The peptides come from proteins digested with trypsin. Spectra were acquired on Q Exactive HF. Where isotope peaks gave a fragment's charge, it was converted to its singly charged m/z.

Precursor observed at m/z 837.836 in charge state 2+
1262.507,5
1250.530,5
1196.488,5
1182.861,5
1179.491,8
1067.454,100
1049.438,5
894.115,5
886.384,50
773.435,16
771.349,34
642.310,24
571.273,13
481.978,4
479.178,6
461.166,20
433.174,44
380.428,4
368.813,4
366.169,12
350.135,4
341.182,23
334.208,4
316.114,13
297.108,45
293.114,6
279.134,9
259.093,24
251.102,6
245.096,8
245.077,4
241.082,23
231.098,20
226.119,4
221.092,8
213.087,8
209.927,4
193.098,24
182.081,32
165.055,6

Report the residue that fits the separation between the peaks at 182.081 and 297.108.
The two peaks differ by 115.027; this matches aspartate (D), residue mass 115.027.

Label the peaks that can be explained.
y1 +Y at 182.081 | y2 +D at 297.108 | y9 at 1067.454 | y10 +E at 1196.488 | b2 +EE at 259.093 | b3 +G at 316.114 | b4 +Y at 479.178 | b9 at 1049.438 | b2-H2O at 241.082 | b4-H2O at 461.166 | a2 at 231.098 | internal-GY-CO at 193.098 | internal-PD at 213.087 | internal-GY at 221.092 | internal-ED at 245.077 | internal-YE at 293.114 | internal-PDK at 341.182 | internal-EGY at 350.135 | internal-PDKTE at 571.273 | internal-PDKTEA at 642.310

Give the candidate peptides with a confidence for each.
EEGYEPDKTEAEDY, secure

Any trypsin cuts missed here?
Yes, 1: after K8.

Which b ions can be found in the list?
b2, b3, b4 and b9.

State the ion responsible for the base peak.
The peak at m/z 1067.454 is the ion y9, which here means the last 9 residues (PDKTEAEDY), charge 1+.

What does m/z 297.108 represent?
Peak at m/z 297.108, assigned y2: the last 2 residues (DY), charge 1+.